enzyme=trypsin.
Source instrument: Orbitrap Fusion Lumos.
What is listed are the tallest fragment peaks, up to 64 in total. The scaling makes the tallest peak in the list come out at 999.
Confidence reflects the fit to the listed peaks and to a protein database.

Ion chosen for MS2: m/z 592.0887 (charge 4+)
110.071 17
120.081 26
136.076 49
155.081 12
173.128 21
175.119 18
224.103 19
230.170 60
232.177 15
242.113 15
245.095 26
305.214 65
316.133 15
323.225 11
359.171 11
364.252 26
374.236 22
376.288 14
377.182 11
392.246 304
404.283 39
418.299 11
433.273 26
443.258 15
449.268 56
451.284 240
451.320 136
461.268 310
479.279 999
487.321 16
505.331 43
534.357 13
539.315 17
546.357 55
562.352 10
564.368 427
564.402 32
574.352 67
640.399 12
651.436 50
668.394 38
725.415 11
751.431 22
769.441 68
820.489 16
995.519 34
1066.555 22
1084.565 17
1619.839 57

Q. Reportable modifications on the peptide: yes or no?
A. Yes, this peptide has a TMTpro tag on the N-terminus, oxidation on M6 and a TMTpro tag on K16.

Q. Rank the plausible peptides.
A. (tmtpro)-VTYTPM(ox)APGSYLISIK(tmtpro) (confidence 0.99)

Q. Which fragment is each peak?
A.
451.320	y1
564.402	y2
651.436	y3
404.283	b1
505.331	b2
668.394	b3
769.441	b4
1084.565	b7
487.321	b2-H2O
751.431	b4-H2O
995.519	b6-H2O
1066.555	b7-H2O
376.288	a1
640.399	a3
136.076	immonium Y
305.214	whole tag

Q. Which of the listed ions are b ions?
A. b1, b2, b3, b4 and b7.

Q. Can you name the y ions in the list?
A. y1, y2 and y3.

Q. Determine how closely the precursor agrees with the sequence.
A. Calculated m/z 592.0888 implies an error of -0.1 ppm.